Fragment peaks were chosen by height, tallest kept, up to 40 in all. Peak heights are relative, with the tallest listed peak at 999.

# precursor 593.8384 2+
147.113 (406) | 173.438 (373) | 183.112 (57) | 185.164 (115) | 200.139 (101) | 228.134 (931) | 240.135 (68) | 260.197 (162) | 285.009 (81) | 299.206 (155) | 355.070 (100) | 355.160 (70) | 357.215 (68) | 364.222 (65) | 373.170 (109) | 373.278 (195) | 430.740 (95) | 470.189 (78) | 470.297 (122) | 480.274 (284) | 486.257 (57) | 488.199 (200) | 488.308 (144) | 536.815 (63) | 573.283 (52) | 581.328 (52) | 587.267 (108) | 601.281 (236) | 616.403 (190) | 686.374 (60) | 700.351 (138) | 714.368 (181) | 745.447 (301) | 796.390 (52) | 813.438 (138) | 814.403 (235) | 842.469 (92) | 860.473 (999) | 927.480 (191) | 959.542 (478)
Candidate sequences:
1. GGLVDEKDLLK, 0.99
Cleavages seen: 9 of 10; Protein match: D-3-phosphoglycerate dehydrogenase (serA, Q18AJ3); Observed mass: 1185.662 Da; Residues the ladder does not order: none
Labelled peaks:
m/z 147.113: y1
m/z 200.139: a3
m/z 228.134: b3
m/z 260.197: y2
m/z 355.160: internal DEK-H2O
m/z 357.215: internal KDL
m/z 364.222: y6-H2O^2+
m/z 373.170: internal DEK
m/z 373.278: y3
m/z 430.740: y7^2+
m/z 470.297: y4-H2O
m/z 480.274: y8^2+
m/z 486.257: internal EKDL
m/z 488.199: internal DEKD
m/z 488.308: y4
m/z 536.815: y9^2+
m/z 616.403: y5
m/z 745.447: y6
m/z 796.390: b8-H2O
m/z 842.469: y7-H2O
m/z 860.473: y7
m/z 927.480: b9
m/z 959.542: y8

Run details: The sample under study is from Clostridioides difficile 630. The digest was prepared with trypsin. Instrument = Orbitrap Fusion; fragmentation = HCD.